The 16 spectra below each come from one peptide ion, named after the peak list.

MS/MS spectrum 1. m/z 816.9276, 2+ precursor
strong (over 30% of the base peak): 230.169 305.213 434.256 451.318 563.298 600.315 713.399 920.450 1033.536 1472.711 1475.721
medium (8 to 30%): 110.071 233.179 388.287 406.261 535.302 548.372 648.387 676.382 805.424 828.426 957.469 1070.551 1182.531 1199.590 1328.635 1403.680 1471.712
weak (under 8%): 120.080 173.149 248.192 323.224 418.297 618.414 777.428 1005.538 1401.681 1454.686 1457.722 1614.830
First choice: [+304.2071]-EELEDIC[+45.9877]K[+304.2071] (prob. 0.90)
From protein: Spliceosome associated factor 3, U4/U6 recycling protein (Sart3, Q9JLI8)
Fragment annotation:
ion	m/z
y1	451.318
y2	600.315
y3	713.399
y4	828.426
y5	957.469
y6	1070.551
y7	1199.590
b1	434.256
b2	563.298
b3	676.382
b4	805.424
b5	920.450
b6	1033.536
b7	1182.531
a1	406.261
a2	535.302
a3	648.387
a4	777.428
a6	1005.538
tag ion	305.213

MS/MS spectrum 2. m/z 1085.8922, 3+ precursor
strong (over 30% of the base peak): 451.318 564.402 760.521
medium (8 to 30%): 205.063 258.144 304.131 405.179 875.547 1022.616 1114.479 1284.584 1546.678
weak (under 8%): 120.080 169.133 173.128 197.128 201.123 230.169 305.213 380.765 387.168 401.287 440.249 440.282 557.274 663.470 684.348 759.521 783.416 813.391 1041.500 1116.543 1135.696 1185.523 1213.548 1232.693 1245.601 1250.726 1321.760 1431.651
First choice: [TMTpro]-TVGM[Oxidation]VAGDEESYEVFADLFDPVIK[TMTpro] (prob. 0.90)
Modifications: a TMTpro tag on the N-terminus, oxidation on M4 and a TMTpro tag on K24
Molecular formula: C135[13C]14H229N27[15N]4O47S
Share of listed intensity explained: 67%
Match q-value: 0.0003
From protein: Creatine kinase S-type, mitochondrial (Ckmt2, Q6P8J7)
Residues the ladder does not order: T1-F15
Fragment annotation:
ion	m/z
y1	451.318
y2	564.402
y3	663.470
y4	760.521
y4 2+	380.765
y5	875.547
y6	1022.616
y7	1135.696
y8	1250.726
y9	1321.760
PV-CO internal	169.133
PV internal	197.128
GM[Oxidation] internal	205.063
VGM[Oxidation] internal	304.131
F immonium	120.080
tag ion	305.213

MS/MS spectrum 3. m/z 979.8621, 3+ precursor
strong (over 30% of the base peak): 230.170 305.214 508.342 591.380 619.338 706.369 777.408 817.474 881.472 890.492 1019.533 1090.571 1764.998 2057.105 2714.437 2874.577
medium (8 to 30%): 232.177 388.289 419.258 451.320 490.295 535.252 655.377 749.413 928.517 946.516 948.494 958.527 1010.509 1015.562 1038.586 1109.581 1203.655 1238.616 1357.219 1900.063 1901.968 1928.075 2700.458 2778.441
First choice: [TMTpro]-NAESAIEALK[TMTpro]EYEPEM[Oxidation]GK[TMTpro] (prob. 0.99)
Modifications: a TMTpro tag on the N-terminus, a TMTpro tag on K10, oxidation on M16 and a TMTpro tag on K18
Molecular formula: C110[13C]21H212N24[15N]6O42S
Share of listed intensity explained: 70%
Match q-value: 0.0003
From protein: Sarcoplasmic/endoplasmic reticulum calcium ATPase 3 (Atp2a3, Q64518)
Residues the ladder does not order: K10-E11, P14-E15
Fragment annotation:
ion	m/z
y1	451.320
y2	508.342
y3	655.377
y5	881.472
y6	1010.509
b1	419.258
b2	490.295
b3	619.338
b4	706.369
b5	777.408
b6	890.492
b7	1019.533
b8	1090.571
b9	1203.655
b11	1764.998
b12	1928.075
b13	2057.105
y3-CH4SO	591.380
y5-CH4SO	817.474
y6-CH4SO	946.516
y7-CH4SO	1109.581
y8-CH4SO	1238.616
a5	749.413
a12	1900.063
p-CH4SO 3+	958.527
tag ion	305.214

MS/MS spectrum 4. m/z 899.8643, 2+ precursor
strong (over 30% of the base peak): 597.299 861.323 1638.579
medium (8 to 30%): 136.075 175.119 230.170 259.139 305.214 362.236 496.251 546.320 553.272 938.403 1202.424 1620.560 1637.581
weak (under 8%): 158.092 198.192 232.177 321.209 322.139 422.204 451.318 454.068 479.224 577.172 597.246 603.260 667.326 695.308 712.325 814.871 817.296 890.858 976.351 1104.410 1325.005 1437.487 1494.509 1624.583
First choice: [+304.2071]-GPSC[+45.9877]QDC[+45.9877]DTGYTR (prob. 0.90)
From protein: Basement membrane-specific heparan sulfate proteoglycan core protein (Hspg2, Q05793)
Fragment annotation:
ion	m/z
y1	175.119
y4	496.251
y5	597.299
y6	712.325
y7	861.323
y8	976.351
y9	1104.410
y12	1437.487
b1	362.236
b3	546.320
b6	938.403
b8	1202.424
y1-NH3	158.092
y2-NH3	259.139
y3-NH3	422.204
y4-NH3	479.224
p-H2O 2+	890.858
TGY internal	322.139
PSC[+45.9877]QD internal	577.172
Y immonium	136.075
tag ion	305.214

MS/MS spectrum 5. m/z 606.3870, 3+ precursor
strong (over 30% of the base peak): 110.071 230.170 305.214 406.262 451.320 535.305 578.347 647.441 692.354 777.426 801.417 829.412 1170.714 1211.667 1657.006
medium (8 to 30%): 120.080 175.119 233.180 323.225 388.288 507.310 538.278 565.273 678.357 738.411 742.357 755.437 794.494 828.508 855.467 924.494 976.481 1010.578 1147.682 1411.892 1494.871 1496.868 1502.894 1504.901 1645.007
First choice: [TMTpro]-TFGQK[TMTpro]PVK[TMTpro] (prob. 0.95)
Modifications: a TMTpro tag on the N-terminus, a TMTpro tag on K5 and a TMTpro tag on K8
Molecular formula: C66[13C]21H144N14[15N]6O20
Share of listed intensity explained: 23%
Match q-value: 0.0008
From protein: SWI/SNF-related matrix-associated actin-dependent regulator of chromatin subfamily B member 1 (Smarcb1, Q9Z0H3)
Residues the ladder does not order: F2-Q4, P6-V7
Fragment annotation:
ion	m/z
y1	451.320
y3	647.441
y7	1411.892
b1	406.262
b4	738.411
b5	1170.714
F immonium	120.080
tag ion	305.214

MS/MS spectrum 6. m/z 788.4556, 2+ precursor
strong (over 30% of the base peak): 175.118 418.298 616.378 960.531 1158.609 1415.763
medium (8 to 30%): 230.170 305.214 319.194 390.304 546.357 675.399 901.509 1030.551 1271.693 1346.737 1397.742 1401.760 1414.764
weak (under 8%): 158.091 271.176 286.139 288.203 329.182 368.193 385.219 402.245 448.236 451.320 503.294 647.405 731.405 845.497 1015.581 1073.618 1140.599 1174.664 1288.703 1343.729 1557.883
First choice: [TMTpro]-IQELGDITNLR (prob. 0.99)
Modifications: a TMTpro tag on the N-terminus
Molecular formula: C62[13C]7H119N17[15N]2O22
Share of listed intensity explained: 67%
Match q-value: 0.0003
From protein: Laminin subunit beta-3 (Lamb3, Q61087)
Residues the ladder does not order: L4-G5
Fragment annotation:
ion	m/z
y1	175.118
y2	288.203
y3	402.245
y4	503.294
y5	616.378
y6	731.405
y8	901.509
y9	1030.551
y10	1158.609
b1	418.298
b2	546.357
b3	675.399
b5	845.497
b6	960.531
b7	1073.618
b8	1174.664
b9	1288.703
y1-NH3	158.091
y2-NH3	271.176
y3-NH3	385.219
y10-H2O	1140.599
a1	390.304
a3	647.405
LGD internal	286.139
ITN internal	329.182
tag ion	305.214

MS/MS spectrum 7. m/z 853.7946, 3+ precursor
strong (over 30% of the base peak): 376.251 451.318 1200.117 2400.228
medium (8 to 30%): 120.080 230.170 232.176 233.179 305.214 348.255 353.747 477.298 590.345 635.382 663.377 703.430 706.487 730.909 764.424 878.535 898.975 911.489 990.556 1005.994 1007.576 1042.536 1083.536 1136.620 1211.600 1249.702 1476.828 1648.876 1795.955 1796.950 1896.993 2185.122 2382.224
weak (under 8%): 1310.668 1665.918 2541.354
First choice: [TMTpro]-ATWTFGDQVLEEGDRVK[TMTpro] (prob. 0.99)
Modifications: a TMTpro tag on the N-terminus and a TMTpro tag on K17
Molecular formula: C102[13C]14H181N25[15N]4O35
Share of listed intensity explained: 59%
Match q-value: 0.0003
From protein: Titin (Ttn, A2ASS6)
Residues the ladder does not order: G6-D7, G13-D14, R15-V16
Fragment annotation:
ion	m/z
y1	451.318
y3	706.487
y3 2+	353.747
y5	878.535
y6	1007.576
y7	1136.620
y8	1249.702
y10	1476.828
y12	1648.876
y13	1795.955
y14	1896.993
b1	376.251
b2	477.298
b3	663.377
b4	764.424
b5	911.489
b7	1083.536
b8	1211.600
b9	1310.668
y6-NH3	990.556
a1	348.255
a3	635.382
F immonium	120.080
tag ion	305.214

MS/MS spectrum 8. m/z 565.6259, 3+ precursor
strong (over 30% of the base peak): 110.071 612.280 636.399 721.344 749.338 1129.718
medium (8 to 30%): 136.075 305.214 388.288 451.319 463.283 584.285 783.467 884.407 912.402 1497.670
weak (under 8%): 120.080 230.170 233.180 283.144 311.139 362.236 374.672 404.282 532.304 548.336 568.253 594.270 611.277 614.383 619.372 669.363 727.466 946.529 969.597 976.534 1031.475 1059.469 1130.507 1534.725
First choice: [+304.2071]-GTC[+45.9877]HYFANK[+304.2071] (prob. 0.90)
Fragment annotation:
ion	m/z
y1	451.319
y3	636.399
y4	783.467
y5	946.529
b1	362.236
b2	463.283
b3	612.280
b4	749.338
b5	912.402
b6	1059.469
b7	1130.507
y2-NH3	548.336
y3-NH3	619.372
b3-H2O	594.270
a3	584.285
a4	721.344
a5	884.407
a6	1031.475
YF-CO internal	283.144
YF internal	311.139
H immonium	110.071
F immonium	120.080
Y immonium	136.075
tag ion	305.214

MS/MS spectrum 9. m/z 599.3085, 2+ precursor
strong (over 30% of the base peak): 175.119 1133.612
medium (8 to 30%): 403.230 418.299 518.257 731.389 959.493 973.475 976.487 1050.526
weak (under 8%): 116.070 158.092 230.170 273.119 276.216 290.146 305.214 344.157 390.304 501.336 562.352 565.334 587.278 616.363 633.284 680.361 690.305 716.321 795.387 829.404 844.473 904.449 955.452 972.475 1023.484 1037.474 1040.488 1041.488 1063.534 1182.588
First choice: [TMTpro]-LM[Oxidation]DDLDR (prob. 0.99)
Modifications: a TMTpro tag on the N-terminus and oxidation on M2
Molecular formula: C43[13C]7H85N11[15N]2O18S
Share of listed intensity explained: 45%
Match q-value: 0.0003
From protein: Protein S100-A6 (S100a6, P14069)
Residues the ladder does not order: none
Fragment annotation:
ion	m/z
y1	175.119
y2	290.146
y3	403.230
y4	518.257
y5	633.284
b1	418.299
b2	565.334
b3	680.361
b4	795.387
y1-NH3	158.092
y2-NH3	273.119
y6-CH4SO	716.321
b2-CH4SO	501.336
b3-CH4SO	616.363
b4-CH4SO	731.389
b5-CH4SO	844.473
a1	390.304
tag ion	305.214

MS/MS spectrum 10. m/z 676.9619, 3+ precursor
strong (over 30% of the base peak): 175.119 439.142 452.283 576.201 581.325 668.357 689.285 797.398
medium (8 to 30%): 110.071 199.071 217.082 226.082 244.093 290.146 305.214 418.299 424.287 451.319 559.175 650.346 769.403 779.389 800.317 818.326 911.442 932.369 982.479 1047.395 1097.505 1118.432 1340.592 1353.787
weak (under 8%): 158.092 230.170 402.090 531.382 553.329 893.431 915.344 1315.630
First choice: [+304.2071]-FESENADNEIHC[+45.9877]DR (prob. 0.90)
From protein: Multimerin-1 (Mmrn1, B2RPV6)
Fragment annotation:
ion	m/z
y1	175.119
y2	290.146
y3	439.142
y4	576.201
y5	689.285
y6	818.326
y7	932.369
y8	1047.395
y9	1118.432
b1	452.283
b2	581.325
b3	668.357
b4	797.398
b5	911.442
b6	982.479
b7	1097.505
b9	1340.592
y1-NH3	158.092
y4-NH3	559.175
y6-H2O	800.317
y7-NH3	915.344
b3-H2O	650.346
b4-H2O	779.389
b5-H2O	893.431
a1	424.287
a2	553.329
a4	769.403
ES-H2O internal	199.071
ES internal	217.082
EN-H2O internal	226.082
EN internal	244.093
HC[+45.9877]D internal	402.090
H immonium	110.071
tag ion	305.214

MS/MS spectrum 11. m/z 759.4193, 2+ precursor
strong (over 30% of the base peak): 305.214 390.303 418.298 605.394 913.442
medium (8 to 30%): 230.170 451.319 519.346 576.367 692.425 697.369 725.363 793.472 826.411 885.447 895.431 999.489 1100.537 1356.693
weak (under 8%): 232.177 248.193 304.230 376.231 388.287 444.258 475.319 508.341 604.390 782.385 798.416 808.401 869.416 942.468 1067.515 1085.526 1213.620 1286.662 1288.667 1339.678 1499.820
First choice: [+304.2071]-ITGC[+45.9877]TSPGK[+304.2071] (prob. 0.90)
From protein: T-complex protein 1 subunit delta (Cct4, P80315)
Fragment annotation:
ion	m/z
y1	451.319
y2	508.341
y3	605.394
y4	692.425
y5	793.472
y6	942.468
y7	999.489
y8	1100.537
b1	418.298
b2	519.346
b3	576.367
b4	725.363
b5	826.411
b6	913.442
b8	1067.515
b5-H2O	808.401
b6-H2O	895.431
a1	390.303
a4	697.369
a5	798.416
a6	885.447
tag ion	305.214

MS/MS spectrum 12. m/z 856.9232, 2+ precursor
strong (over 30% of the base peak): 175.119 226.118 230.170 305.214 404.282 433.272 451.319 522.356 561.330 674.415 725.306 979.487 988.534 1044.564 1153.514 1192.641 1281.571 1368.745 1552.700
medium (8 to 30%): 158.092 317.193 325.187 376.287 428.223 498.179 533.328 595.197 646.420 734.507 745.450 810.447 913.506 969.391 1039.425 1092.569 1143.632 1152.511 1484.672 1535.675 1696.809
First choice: [+304.2071]-QQIANELNSSC[+45.9877]R (prob. 0.90)
From protein: WASH complex subunit 5 (Washc5, Q8C2E7)
Fragment annotation:
ion	m/z
y1	175.119
y4	498.179
y6	725.306
y9	1039.425
y10	1152.511
b1	433.272
b2	561.330
b3	674.415
b4	745.450
b6	988.534
y1-NH3	158.092
y5-NH3	595.197
a3	646.420
tag ion	305.214

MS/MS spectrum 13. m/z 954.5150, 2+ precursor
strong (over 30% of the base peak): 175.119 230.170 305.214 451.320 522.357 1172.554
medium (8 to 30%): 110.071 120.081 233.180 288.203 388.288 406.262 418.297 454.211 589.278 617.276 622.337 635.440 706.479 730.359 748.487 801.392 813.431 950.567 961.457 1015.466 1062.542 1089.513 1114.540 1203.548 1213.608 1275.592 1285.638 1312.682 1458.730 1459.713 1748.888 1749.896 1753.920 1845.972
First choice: [+304.2071]-C[+45.9877]YIASAGADALAK[+304.2071] (prob. 0.90)
From protein: Striatin (Strn, O55106)
Fragment annotation:
ion	m/z
y1	451.320
y2	522.357
y3	635.440
y4	706.479
b1	454.211
b2	617.276
b3	730.359
b4	801.392
a2	589.278
tag ion	305.214

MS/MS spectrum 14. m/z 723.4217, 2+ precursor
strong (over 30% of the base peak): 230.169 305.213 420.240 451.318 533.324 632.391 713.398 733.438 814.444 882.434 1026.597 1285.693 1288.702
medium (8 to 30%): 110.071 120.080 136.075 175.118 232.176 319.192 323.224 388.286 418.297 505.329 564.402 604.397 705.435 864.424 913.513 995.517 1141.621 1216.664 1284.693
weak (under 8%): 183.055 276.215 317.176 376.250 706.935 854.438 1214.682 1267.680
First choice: [+304.2071]-DLVTC[+45.9877]LK[+304.2071] (prob. 0.90)
From protein: Outer dynein arm-docking complex subunit 2 (Odad2, B2RY50)
Fragment annotation:
ion	m/z
y1	451.318
y2	564.402
y3	713.398
y4	814.444
y5	913.513
y6	1026.597
b1	420.240
b2	533.324
b3	632.391
b4	733.438
b5	882.434
b6	995.517
b5-H2O	864.424
a2	505.329
a3	604.397
a5	854.438
tag ion	305.213

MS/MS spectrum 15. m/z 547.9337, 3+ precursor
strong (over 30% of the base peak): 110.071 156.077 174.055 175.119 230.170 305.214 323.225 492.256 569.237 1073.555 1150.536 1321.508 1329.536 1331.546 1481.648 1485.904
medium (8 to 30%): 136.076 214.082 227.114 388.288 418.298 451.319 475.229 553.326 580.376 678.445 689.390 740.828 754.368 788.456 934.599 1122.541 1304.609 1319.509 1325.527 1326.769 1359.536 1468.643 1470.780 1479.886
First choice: [+304.2071]-C[+45.9877]DC[+45.9877]K[+304.2071]PGYR (prob. 0.90)
From protein: Fibrillin-1 (Fbn1, Q61554)
Fragment annotation:
ion	m/z
y1	175.119
y4	492.256
y6	1073.555
b2	569.237
b4	1150.536
b6	1304.609
y4-NH3	475.229
a4	1122.541
Y immonium	136.076
tag ion	305.214

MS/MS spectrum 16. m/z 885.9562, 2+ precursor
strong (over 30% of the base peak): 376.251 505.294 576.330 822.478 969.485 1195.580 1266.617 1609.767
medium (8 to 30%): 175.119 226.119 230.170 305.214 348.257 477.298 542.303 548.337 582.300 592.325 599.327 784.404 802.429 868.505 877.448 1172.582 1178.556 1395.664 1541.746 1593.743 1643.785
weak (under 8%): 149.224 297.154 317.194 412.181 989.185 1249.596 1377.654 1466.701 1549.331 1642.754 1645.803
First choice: [TMTpro]-AEAPEGQGQGPQAAR (prob. 0.99)
Modifications: a TMTpro tag on the N-terminus
Molecular formula: C67[13C]7H120N22[15N]2O26
Share of listed intensity explained: 67%
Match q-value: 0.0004
From protein: Protein phosphatase 1, regulatory subunit 12C (Ppp1r12c, F6XWD4)
Residues the ladder does not order: P4-E5, G6-Q7, G8-Q9, P11-Q12
Fragment annotation:
ion	m/z
y1	175.119
y3	317.194
y5	542.303
y6	599.327
y8	784.404
y10	969.485
y12	1195.580
y13	1266.617
y14	1395.664
b1	376.251
b2	505.294
b3	576.330
b5	802.429
b9	1172.582
y6-NH3	582.300
y12-NH3	1178.556
y13-NH3	1249.596
y14-H2O	1377.654
a1	348.257
a2	477.298
a3	548.337
p-NH3 2+	877.448
PQ internal	226.119
PQA internal	297.154
PEGQ internal	412.181
tag ion	305.214

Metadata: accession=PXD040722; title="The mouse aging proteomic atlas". Sample: Mus musculus. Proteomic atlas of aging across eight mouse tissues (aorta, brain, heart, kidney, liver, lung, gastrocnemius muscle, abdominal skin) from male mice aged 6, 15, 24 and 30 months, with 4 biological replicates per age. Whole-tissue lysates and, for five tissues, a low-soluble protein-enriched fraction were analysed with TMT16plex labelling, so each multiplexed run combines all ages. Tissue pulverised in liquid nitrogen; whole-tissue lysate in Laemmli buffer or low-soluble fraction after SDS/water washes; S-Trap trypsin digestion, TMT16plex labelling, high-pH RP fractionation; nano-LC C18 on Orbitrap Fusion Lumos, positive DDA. The digest was prepared with trypsin. Acquired on Orbitrap Fusion Lumos.